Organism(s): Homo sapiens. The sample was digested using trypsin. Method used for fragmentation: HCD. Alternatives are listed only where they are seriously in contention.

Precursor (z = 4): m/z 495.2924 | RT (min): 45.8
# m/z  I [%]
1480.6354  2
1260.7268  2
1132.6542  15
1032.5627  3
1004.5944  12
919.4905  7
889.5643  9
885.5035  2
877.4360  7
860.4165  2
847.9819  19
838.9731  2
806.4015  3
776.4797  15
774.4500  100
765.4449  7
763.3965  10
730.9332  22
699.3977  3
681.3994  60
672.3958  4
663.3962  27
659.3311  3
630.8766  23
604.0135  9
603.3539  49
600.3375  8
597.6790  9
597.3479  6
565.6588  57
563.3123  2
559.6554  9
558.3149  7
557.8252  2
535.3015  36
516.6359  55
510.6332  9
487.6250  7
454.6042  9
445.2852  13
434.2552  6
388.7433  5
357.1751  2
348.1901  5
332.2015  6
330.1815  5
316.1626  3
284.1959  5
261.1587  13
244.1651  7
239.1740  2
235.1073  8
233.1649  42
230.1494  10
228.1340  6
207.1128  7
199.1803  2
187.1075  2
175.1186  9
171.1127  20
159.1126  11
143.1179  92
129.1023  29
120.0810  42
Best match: GLLFSVTKQDLLKTKMR
ID confidence: 99%
Alternatives: none close
Monoisotopic mass: 1977.1445 Da | Error: -2.0 ppm | Explained intensity: 85% | Cleavages seen: 14 of 16 | Species: Homo sapiens | Precursor neutral mass: 1977.140 Da
Fragment matches: imm F 120.08; a2 143.12; internal SV-CO 159.11; b2 171.11; y1 175.12; internal SV 187.11; internal FS-CO 207.11; internal TK 230.15; internal LF-CO 233.16; internal FS 235.11; internal LF 261.16; b3 284.20; internal LFS-H2O 330.18; y5^2+ 332.20; internal LFS 348.19; internal QDL 357.18; y6^2+ 388.74; y3 434.26; y7^2+ 445.29; y11^3+ 454.60; y12^3+ 487.63; y13^3+ 516.64; y4 535.30; y9-H2O^2+ 557.83; y9-NH3^2+ 558.31; y14^3+ 565.66; y15^3+ 603.35; y10^2+ 630.88; y5 663.40; y11-H2O^2+ 672.40; y11^2+ 681.40; y12^2+ 730.93; y13-H2O^2+ 765.44; y13^2+ 774.45; y6 776.48; y14-H2O^2+ 838.97; y14^2+ 847.98; y7 889.56; y8 1004.59; y9 1132.65